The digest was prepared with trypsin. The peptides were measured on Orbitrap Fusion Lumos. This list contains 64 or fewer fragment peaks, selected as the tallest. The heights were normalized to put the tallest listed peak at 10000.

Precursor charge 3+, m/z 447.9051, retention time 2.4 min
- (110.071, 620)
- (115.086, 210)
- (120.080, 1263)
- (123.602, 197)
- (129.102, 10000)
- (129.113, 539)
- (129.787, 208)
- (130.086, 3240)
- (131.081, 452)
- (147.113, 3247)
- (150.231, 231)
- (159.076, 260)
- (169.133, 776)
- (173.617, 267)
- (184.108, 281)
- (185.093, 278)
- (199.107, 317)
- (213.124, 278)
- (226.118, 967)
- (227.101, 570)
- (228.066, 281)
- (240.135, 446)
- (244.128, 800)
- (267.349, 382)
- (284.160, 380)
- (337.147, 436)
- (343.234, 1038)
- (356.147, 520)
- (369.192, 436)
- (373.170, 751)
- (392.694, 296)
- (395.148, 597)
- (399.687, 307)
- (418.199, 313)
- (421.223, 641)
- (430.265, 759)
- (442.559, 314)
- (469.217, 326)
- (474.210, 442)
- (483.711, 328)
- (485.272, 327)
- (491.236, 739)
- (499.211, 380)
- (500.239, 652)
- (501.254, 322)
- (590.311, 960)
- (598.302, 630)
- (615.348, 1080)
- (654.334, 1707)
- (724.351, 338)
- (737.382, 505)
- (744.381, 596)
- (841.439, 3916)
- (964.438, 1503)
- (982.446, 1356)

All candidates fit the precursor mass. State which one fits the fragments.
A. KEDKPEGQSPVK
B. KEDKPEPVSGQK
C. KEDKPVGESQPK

KEDKPEGQSPVK, choice A.

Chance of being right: 98%
Ion assignments: 129.102 is y1-H2O, 841.439 is y8, 147.113 is y1, 130.086 is y1-NH3, 982.446 is b9-NH3, 615.348 is y6, 343.234 is y3, 244.128 is int DK, 430.265 is y4, 373.170 is b3, 491.236 is b9-H2O^2, 500.239 is b9^2, 421.223 is y8^2, 598.302 is b11^2, 744.381 is y7, 227.101 is int PE, 356.147 is b3-NH3, 240.135 is b2-H2O, 284.160 is int SPV, 499.211 is int PEGQS, 485.272 is y9^2, 199.107 is int PE-CO, 392.694 is b7^2, 185.093 is int SP